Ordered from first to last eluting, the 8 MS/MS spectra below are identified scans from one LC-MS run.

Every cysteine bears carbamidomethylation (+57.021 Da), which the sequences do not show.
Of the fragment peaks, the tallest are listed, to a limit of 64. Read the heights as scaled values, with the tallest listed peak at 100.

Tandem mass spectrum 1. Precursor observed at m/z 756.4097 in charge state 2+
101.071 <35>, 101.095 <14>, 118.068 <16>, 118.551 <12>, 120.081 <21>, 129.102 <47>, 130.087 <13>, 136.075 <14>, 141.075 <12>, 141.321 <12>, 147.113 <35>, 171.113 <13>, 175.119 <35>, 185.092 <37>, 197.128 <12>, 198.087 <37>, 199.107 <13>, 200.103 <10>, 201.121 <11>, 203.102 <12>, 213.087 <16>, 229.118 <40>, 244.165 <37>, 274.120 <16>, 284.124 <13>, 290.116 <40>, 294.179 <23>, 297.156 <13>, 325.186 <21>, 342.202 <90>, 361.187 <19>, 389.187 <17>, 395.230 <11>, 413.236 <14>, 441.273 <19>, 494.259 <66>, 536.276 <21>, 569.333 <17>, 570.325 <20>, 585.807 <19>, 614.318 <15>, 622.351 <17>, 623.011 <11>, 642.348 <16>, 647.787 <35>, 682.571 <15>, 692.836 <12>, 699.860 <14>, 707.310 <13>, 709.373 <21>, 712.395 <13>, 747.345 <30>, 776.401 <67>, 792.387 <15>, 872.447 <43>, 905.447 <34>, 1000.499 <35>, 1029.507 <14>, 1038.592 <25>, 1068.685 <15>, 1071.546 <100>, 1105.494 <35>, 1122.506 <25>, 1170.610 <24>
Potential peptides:
  LDIVAQYSKPSYK: 99%
PTMs: none | Formula: C70H110N16O21 | Calculated mass: 1510.8031 Da | Measured neutral mass: 1510.805 Da
Fragment annotation: 101.071 = imm. Q; 129.102 = y(1)-H2O; 130.087 = y(1)-NH3; 136.075 = imm. Y; 147.113 = y(1); 201.121 = a(2); 229.118 = b(2); 342.202 = b(3); 441.273 = b(4); 494.259 = y(4); 536.276 = y(9)(2+); 585.807 = y(10)(2+); 622.351 = y(5); 642.348 = y(11)(2+); 699.860 = y(12)(2+); 872.447 = y(7); 1000.499 = y(8); 1071.546 = y(9); 1170.610 = y(10)

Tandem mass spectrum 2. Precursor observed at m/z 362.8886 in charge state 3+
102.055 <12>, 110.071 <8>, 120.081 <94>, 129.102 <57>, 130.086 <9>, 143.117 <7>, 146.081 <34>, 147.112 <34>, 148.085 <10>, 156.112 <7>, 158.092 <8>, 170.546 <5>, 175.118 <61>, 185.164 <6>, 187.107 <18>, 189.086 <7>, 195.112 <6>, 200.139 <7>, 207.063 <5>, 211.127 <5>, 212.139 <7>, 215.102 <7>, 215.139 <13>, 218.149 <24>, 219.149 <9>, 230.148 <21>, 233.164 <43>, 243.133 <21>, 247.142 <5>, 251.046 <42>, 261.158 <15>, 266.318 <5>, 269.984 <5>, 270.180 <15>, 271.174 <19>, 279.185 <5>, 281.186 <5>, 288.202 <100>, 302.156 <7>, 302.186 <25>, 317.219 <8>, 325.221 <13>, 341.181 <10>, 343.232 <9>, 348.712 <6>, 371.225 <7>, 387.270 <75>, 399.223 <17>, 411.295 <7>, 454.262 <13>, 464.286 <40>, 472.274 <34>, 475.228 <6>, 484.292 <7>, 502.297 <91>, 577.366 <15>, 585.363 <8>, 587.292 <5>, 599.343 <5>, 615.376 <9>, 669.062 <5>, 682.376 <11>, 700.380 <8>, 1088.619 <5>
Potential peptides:
  TKLELDVLR: 99%
PTMs: none | Formula: C48H87N13O15 | Calculated mass: 1085.6445 Da | Source protein: Xaa-Pro dipeptidase (AXG93_4448s1270, A0A176VE68) | Measured neutral mass: 1085.644 Da
Fragment annotation: 102.055 = imm. E; 158.092 = y(1)-NH3; 175.118 = y(1); 187.107 = internal DV-CO; 212.139 = b(2)-H2O; 215.102 = internal DV; 215.139 = internal LE-CO; 230.148 = b(2); 243.133 = internal LE; 271.174 = y(2)-NH3; 288.202 = y(2); 325.221 = b(3)-H2O; 343.232 = b(3); 371.225 = internal KLE; 387.270 = y(3); 454.262 = b(4)-H2O; 472.274 = b(4); 502.297 = y(4); 585.363 = b(5); 615.376 = y(5); 682.376 = b(6)-H2O; 700.380 = b(6)

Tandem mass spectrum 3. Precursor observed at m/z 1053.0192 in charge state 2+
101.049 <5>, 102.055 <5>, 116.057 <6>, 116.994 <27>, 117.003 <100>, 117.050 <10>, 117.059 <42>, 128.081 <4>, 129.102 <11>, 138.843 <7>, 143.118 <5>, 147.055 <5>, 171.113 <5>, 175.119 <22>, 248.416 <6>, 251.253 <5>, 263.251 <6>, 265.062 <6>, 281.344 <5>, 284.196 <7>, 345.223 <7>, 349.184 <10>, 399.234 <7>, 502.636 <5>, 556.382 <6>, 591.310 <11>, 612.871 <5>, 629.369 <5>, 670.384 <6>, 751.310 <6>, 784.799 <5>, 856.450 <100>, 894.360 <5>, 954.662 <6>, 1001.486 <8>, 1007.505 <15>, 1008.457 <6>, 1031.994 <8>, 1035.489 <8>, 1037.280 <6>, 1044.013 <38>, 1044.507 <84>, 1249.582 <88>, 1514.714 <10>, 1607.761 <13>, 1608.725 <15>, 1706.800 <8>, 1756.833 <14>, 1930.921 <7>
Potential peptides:
  RIEALSADGLACQELESSR: 90%
PTMs: only the fixed ones | Formula: C85H145N27O33S | Calculated mass: 2104.0219 Da | Source protein: RCC1-like domain-containing protein (AXG93_4080s1070, A0A176VV40) | Measured neutral mass: 2104.024 Da
Fragment annotation: 102.055 = imm. E; 143.118 = internal GL-CO; 171.113 = internal GL; 175.119 = y(1); 349.184 = y(3); 399.234 = b(3); 591.310 = y(5); 670.384 = b(6); 856.450 = b(8); 1044.013 = prec-H2O(2+); 1044.507 = prec-NH3(2+); 1249.582 = y(11); 1514.714 = b(14); 1706.800 = y(16); 1756.833 = b(16); 1930.921 = b(18)

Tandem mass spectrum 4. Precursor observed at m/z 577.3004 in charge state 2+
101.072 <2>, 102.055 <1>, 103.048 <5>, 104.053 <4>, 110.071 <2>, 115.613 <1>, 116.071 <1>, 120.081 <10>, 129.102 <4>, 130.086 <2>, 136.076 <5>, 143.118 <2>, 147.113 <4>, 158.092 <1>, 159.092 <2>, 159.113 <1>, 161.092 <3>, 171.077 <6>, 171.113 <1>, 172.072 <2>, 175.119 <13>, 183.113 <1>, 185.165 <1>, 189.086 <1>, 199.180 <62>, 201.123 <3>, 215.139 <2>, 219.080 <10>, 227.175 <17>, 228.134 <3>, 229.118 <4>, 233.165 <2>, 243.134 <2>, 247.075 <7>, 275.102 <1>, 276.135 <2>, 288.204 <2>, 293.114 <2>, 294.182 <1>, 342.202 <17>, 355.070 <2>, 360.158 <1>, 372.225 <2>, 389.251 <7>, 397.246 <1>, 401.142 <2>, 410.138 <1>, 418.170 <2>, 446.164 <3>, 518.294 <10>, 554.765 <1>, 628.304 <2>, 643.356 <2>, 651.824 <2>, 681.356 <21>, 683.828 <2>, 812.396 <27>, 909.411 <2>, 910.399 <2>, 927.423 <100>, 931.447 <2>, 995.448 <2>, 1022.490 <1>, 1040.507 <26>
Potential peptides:
  ILDMYETLR: 99%
PTMs: none | Formula: C51H84N12O16S | Calculated mass: 1152.5849 Da | Measured neutral mass: 1152.586 Da
Fragment annotation: 102.055 = imm. E; 104.053 = imm. M; 136.076 = imm. Y; 158.092 = y(1)-NH3; 175.119 = y(1); 199.180 = a(2); 201.123 = internal LD-CO; 215.139 = internal TL; 219.080 = internal DM-CO; 227.175 = b(2); 229.118 = internal LD; 247.075 = internal DM; 275.102 = internal YE-H2O; 288.204 = y(2); 293.114 = internal YE; 342.202 = b(3); 360.158 = internal LDM; 372.225 = y(3)-NH3; 389.251 = y(3); 410.138 = internal DMY; 518.294 = y(4); 681.356 = y(5); 812.396 = y(6); 909.411 = y(7)-H2O; 910.399 = y(7)-NH3; 927.423 = y(7); 1022.490 = y(8)-H2O; 1040.507 = y(8)

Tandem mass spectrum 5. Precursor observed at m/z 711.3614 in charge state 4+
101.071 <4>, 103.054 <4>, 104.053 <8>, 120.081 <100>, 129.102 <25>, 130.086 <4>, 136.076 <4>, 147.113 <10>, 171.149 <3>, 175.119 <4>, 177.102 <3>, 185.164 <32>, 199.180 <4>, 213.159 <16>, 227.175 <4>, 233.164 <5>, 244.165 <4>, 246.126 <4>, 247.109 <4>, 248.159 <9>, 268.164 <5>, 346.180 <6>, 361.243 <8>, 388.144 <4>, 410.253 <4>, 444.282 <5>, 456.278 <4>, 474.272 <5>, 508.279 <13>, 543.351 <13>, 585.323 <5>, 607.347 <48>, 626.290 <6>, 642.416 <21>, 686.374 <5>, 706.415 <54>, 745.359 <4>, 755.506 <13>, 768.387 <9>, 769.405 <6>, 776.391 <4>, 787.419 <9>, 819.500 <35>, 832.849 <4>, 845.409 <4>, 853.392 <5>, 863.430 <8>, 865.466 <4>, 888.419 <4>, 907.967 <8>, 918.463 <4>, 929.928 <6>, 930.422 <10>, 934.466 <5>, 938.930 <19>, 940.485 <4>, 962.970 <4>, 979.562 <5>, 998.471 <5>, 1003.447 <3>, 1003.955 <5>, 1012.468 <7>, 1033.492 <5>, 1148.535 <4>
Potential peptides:
  VLKDETTMDDNKVSENGFLVVM[+15.9949]LTK: 99%
PTMs: oxidation on M22 | Formula: C122H204N30O43S2 | Calculated mass: 2841.4140 Da | Measured neutral mass: 2841.416 Da
Fragment annotation: 104.053 = imm. M; 120.081 = imm. F; 129.102 = y(1)-H2O; 130.086 = y(1)-NH3; 147.113 = y(1); 185.164 = a(2); 213.159 = b(2); 247.109 = internal VM[+15.9949]; 248.159 = y(2); 346.180 = internal VVM[+15.9949]; 361.243 = y(3); 388.144 = internal SENG; 410.253 = y(7)(2+); 444.282 = y(4)-CH4SO; 456.278 = b(4); 508.279 = y(4); 543.351 = y(5)-CH4SO; 585.323 = b(5); 607.347 = y(5); 626.290 = b(17)(3+); 642.416 = y(6)-CH4SO; 686.374 = b(6); 706.415 = y(6); 745.359 = b(13)(2+); 755.506 = y(7)-CH4SO; 769.405 = b(7)-H2O; 787.419 = b(7); 819.500 = y(7); 853.392 = b(15)(2+); 918.463 = b(8); 929.928 = b(17)-H2O(2+); 930.422 = b(17)-NH3(2+); 938.930 = b(17)(2+); 1003.955 = b(18)-NH3(2+); 1012.468 = b(18)(2+); 1033.492 = b(9)

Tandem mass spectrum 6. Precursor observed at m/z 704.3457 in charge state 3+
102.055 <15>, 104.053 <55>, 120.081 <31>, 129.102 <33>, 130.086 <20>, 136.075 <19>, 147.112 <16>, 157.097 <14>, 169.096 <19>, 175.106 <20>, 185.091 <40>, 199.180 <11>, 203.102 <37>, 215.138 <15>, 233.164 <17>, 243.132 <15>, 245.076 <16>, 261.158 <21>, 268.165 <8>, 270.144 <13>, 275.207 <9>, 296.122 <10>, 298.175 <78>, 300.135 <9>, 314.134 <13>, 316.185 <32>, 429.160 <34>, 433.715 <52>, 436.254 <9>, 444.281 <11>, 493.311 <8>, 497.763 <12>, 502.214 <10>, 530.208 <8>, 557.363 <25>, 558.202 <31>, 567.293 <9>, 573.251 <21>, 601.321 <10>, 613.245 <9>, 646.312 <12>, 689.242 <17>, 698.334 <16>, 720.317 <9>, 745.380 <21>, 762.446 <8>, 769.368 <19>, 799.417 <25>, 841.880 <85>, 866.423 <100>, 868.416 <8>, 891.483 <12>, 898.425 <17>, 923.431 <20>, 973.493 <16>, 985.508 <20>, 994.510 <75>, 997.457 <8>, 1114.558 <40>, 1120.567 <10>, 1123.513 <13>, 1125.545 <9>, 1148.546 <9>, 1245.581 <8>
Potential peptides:
  TTILPSEDEMPAMMAAFKK: 90%
PTMs: none | Formula: C92H151N21O29S3 | Calculated mass: 2110.0149 Da | Source protein: Aminotransferase class I/classII large domain-containing protein (AXG93_4689s1670, A0A176WKI5) | Measured neutral mass: 2110.015 Da
Fragment annotation: 102.055 = imm. E; 104.053 = imm. M; 120.081 = imm. F; 129.102 = y(1)-H2O; 130.086 = y(1)-NH3; 147.112 = y(1); 175.106 = a(2); 185.091 = b(2)-H2O; 203.102 = b(2); 275.207 = y(2); 296.122 = internal PSE-H2O; 298.175 = b(3)-H2O; 300.135 = internal MPA; 314.134 = internal PSE; 316.185 = b(3); 429.160 = internal PSED; 493.311 = y(4); 497.763 = y(9)(2+); 502.214 = internal PAMMA; 558.202 = internal PSEDE; 573.251 = internal PAMMAA; 689.242 = internal PSEDEM; 698.334 = prec-H2O(3+); 841.880 = y(15)(2+); 898.425 = y(16)(2+); 994.510 = y(9)

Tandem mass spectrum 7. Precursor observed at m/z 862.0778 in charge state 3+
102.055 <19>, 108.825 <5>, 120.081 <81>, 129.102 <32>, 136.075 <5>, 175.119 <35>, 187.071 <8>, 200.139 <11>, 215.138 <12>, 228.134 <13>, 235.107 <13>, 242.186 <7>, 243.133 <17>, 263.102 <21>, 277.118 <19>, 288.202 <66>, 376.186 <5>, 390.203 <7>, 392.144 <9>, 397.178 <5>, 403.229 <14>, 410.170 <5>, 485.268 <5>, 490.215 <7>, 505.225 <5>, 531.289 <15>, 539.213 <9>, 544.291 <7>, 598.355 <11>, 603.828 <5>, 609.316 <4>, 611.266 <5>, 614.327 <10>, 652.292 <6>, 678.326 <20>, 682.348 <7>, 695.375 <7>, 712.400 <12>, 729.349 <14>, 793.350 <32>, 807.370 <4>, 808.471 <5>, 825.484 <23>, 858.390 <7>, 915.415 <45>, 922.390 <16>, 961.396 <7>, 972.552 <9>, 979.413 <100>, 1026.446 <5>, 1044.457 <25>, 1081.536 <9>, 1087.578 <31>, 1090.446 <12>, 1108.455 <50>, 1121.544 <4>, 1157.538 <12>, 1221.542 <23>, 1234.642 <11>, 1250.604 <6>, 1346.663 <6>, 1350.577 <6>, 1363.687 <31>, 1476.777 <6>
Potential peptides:
  LKENLNIFDFELEGEDM[+15.9949]QDIR: 99%
PTMs: oxidation on M17 | Formula: C112H174N28O40S | Calculated mass: 2583.2163 Da | Source protein: NADP-dependent oxidoreductase domain-containing protein (AXG93_369s1180, A0A176VSL3) | Measured neutral mass: 2583.212 Da
Fragment annotation: 102.055 = imm. E; 120.081 = imm. F; 175.119 = y(1); 187.071 = internal EG; 200.139 = internal NL-CO; 215.138 = internal EL-CO; 228.134 = internal NL; 235.107 = internal FD-CO; 242.186 = b(2); 243.133 = internal EL; 263.102 = internal FD; 277.118 = internal FE; 288.202 = y(2); 376.186 = internal IFD; 390.203 = internal FEL; 392.144 = internal DFE; 397.178 = y(6)(2+); 403.229 = y(3); 410.170 = internal FDF; 485.268 = b(4); 490.215 = y(8)(2+); 505.225 = internal DFEL; 531.289 = y(4); 539.213 = internal FDFE; 544.291 = b(9)(2+); 598.355 = b(5); 609.316 = b(10)-NH3(2+); 611.266 = y(10)(2+); 614.327 = y(5)-CH4SO; 678.326 = y(5); 682.348 = b(11)(2+); 695.375 = b(6)-NH3; 712.400 = b(6); 729.349 = y(6)-CH4SO; 793.350 = y(6); 825.484 = b(7); 858.390 = y(7)-CH4SO; 915.415 = y(8)-CH4SO; 922.390 = y(7); 961.396 = y(8)-H2O; 972.552 = b(8); 979.413 = y(8); 1044.457 = y(9)-CH4SO; 1087.578 = b(9); 1090.446 = y(9)-H2O; 1108.455 = y(9); 1157.538 = y(10)-CH4SO; 1221.542 = y(10); 1234.642 = b(10); 1346.663 = b(11)-NH3; 1350.577 = y(11); 1363.687 = b(11); 1476.777 = b(12)

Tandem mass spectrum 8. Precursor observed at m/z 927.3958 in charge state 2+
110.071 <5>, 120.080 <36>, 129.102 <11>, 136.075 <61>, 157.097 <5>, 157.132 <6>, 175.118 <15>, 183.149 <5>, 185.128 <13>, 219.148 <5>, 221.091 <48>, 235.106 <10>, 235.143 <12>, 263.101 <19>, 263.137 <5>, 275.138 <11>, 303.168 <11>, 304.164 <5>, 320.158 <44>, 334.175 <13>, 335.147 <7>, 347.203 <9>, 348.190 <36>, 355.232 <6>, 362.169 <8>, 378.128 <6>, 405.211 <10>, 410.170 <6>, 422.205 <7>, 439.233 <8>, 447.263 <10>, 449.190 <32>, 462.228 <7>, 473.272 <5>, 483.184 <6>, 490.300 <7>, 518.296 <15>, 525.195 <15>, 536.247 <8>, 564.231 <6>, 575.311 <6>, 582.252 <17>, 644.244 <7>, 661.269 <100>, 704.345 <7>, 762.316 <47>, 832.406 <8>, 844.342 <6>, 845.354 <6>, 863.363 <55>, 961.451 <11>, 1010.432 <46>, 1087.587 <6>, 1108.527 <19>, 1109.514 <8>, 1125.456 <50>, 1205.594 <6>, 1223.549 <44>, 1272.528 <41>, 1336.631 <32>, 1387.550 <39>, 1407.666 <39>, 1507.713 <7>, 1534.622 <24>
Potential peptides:
  YGVFDFDFTTPDNCR: 99%
PTMs: only the fixed ones | Formula: C83H112N20O27S | Calculated mass: 1852.7726 Da | Measured neutral mass: 1852.777 Da
Fragment annotation: 120.080 = imm. F; 129.102 = internal GV-CO; 136.075 = imm. Y; 157.097 = internal GV; 175.118 = y(1); 221.091 = b(2); 235.106 = internal FD-CO; 263.101 = internal FD; 304.164 = internal GVF; 320.158 = b(3); 335.147 = y(2); 362.169 = internal VFD; 378.128 = internal DFD; 410.170 = internal FDF; 449.190 = y(3); 525.195 = internal FDFD; 582.252 = b(5); 644.244 = y(5)-NH3; 661.269 = y(5); 762.316 = y(6); 844.342 = b(7); 845.354 = y(7)-H2O; 863.363 = y(7); 1010.432 = y(8); 1125.456 = y(9); 1272.528 = y(10); 1387.550 = y(11); 1534.622 = y(12)
Another precursor seems to contribute: LAYVAIDFEQELDTAR (2+), giving 185.128 = b(2); 347.203 = y(3); 348.190 = b(3); 462.228 = y(4); 518.296 = b(5); 575.311 = y(5); 832.406 = y(7); 961.451 = y(8); 1108.527 = y(9); 1223.549 = y(10); 1336.631 = y(11); 1407.666 = y(12)

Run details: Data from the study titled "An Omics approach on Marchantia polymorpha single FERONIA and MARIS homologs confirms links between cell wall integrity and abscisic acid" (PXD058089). The sample comes from Marchantia polymorpha. Sample details: run type: fraction series; material: thallus with rhizoids; pooled conditions: Tak-1, Tak-2, Mpfer-1, Mpmri-1; extract: strong cation exchange fractionation; fraction: SCX fraction 8. The digesting enzyme was trypsin. Spectra from Q Exactive Plus, fragmentation method HCD.